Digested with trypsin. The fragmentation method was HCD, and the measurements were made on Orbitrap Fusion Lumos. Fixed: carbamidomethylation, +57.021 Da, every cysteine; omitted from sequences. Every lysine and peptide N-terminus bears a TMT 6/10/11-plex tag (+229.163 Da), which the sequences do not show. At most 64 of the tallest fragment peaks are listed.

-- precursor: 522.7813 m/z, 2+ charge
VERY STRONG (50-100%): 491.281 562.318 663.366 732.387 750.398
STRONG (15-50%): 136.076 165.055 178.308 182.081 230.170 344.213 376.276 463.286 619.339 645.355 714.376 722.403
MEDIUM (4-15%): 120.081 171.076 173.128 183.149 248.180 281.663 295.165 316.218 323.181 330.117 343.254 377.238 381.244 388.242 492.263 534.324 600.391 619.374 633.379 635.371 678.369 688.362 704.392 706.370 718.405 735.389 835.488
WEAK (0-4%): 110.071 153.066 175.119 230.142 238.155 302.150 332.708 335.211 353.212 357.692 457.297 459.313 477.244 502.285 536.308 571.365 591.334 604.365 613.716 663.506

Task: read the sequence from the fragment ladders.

A neutral mass of 1043.548 Da follows from the precursor at m/z 522.7813 with charge 2+.

From a start of one proton (1.007), the b ions read from the N-terminal end:
b1 344.213: +343.206 = N with the terminal +229.16
b2 491.281: +147.068 = F
b3 562.318: +71.037 = A
b4 663.366: +101.048 = T
b5 750.398: +87.032 = S
MH+ minus water minus the last b ion: 276.15 = a gap (could be L/I + Y, in either order)

So far the sequence reads NFATS[276.15], with masses in place of the unread parts.

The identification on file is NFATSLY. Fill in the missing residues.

The gap of 276.15 is LY, calculated 276.147.
The peptide's calculated mass is 1043.549 Da.

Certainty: confident, 99%
Fragment matches:
- imm F, 120.081
- imm Y, 136.076
- y1, 182.081
- tag ion, 230.170
- y2, 295.165
- a1, 316.218
- b1, 344.213
- a2, 463.286
- b2, 491.281
- a3, 534.324
- b3, 562.318
- a4, 635.371
- b4-18, 645.355
- b4, 663.366
- a5, 722.403
- b5-18, 732.387
- b5, 750.398